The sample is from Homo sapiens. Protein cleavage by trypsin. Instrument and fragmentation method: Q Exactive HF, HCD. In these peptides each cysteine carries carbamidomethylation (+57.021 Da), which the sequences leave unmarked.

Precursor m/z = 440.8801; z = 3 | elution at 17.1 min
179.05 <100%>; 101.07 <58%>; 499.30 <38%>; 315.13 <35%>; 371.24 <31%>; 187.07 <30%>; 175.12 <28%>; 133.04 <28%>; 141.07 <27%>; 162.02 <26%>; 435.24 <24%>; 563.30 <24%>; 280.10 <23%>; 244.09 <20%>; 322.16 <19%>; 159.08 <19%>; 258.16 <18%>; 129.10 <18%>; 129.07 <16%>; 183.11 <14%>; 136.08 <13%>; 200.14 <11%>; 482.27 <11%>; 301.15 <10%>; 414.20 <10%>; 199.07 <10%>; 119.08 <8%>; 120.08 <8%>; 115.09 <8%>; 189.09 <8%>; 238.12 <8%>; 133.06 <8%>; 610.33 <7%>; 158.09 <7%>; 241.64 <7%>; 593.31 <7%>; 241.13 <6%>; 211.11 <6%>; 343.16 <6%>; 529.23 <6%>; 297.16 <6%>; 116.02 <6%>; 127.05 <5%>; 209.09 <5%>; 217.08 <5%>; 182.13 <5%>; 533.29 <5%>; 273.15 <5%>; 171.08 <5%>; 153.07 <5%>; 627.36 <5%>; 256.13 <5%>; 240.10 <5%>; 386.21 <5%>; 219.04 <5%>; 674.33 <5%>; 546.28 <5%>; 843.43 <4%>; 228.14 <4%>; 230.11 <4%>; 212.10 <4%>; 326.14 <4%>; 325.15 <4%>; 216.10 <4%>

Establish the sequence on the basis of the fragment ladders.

The precursor sits at m/z 440.8801 with charge 3+, so the neutral mass is 1319.618 Da.

y ions in order from the C-terminus, measured from water plus a proton (19.018):
y1 175.12: +156.10 = R
y2 322.16: +147.04 = M(+15.99)
y3 435.24: +113.08 = L/I
y4 563.30: +128.06 = Q
The whole peptide (MH+) lies 757.33 above the last y ion, matching an unassigned stretch

b-ion series, N-terminus onward, starting at 1.007 (a proton):
b? 187.07: +186.06 = a gap that could be W, or A + D, or E + G
b? 315.13: +128.06 = Q
b? 414.20: +99.07 = V
b? 529.23: +115.03 = D

From b 529.23, y 563.30 and the neutral mass: 229.10 = a gap that could be Q + T

Result: [gap 186.06]QVD[gap 229.10]QLM[Oxidation]R, incomplete where a mass is shown. I and L are not distinguished.

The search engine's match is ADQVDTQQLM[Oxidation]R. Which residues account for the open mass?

The gap of 186.06 is AD, calculated 186.064.
The gap of 229.10 is TQ, calculated 229.106.
The peptide's calculated mass is 1319.614 Da.

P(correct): 99%
Identified fragments:
101.07: immonium Q
153.07: y2-NH3++
158.09: y1-NH3
159.08: a2
175.12: y1
187.07: b2
258.16: y2-CH4SO
315.13: b3
322.16: y2
343.16: internal-DQV
371.24: y3-CH4SO
386.21: a4
414.20: b4
435.24: y3
499.30: y4-CH4SO
529.23: b5
546.28: y4-NH3
563.30: y4
627.36: y5-CH4SO
674.33: y5-NH3
843.43: y7-CH4SO